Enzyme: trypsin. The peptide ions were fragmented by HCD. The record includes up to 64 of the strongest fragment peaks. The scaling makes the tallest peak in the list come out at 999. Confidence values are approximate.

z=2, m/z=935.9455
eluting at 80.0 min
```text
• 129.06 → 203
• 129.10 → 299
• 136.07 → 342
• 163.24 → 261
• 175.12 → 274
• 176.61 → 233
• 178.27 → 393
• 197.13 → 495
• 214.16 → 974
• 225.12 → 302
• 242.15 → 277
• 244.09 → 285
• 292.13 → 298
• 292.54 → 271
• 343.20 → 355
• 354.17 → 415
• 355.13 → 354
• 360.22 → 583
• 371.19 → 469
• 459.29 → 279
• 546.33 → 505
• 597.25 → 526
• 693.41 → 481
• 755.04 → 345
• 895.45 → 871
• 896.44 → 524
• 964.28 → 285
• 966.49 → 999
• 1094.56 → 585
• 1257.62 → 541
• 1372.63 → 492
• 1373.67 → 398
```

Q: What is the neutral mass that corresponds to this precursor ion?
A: In daltons, 1869.876, from (m/z − 1.00728) × 2.

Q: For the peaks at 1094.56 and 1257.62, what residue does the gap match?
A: A difference of 163.06 is observed; it matches tyrosine (Y), residue mass 163.06.

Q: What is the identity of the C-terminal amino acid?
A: K = lysine.

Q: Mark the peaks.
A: y3 at 360.22; y4 at 459.29; y5 at 546.33; y8 at 895.45; y9 at 966.49; y10 at 1094.56; y11 at 1257.62; y12 at 1372.63; b2 at 242.15; b3 at 371.19; y1-H2O at 129.10; b2-NH3 at 225.12; b3-NH3 at 354.17; b5-NH3 at 597.25; a2 at 214.16; a3 at 343.20; internal QD at 244.09; internal YQ at 292.13; Y immonium at 136.07

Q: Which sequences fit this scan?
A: QLEQDYQASDFSVNVK
Confidence: near certain
Could also be: none close

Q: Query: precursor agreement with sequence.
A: Theoretical m/z = 935.9445, thus error = +1.1 ppm.

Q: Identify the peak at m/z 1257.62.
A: That's y11 at m/z 1257.62, in other words the last 11 residues (YQASDFSVNVK), charge 1+.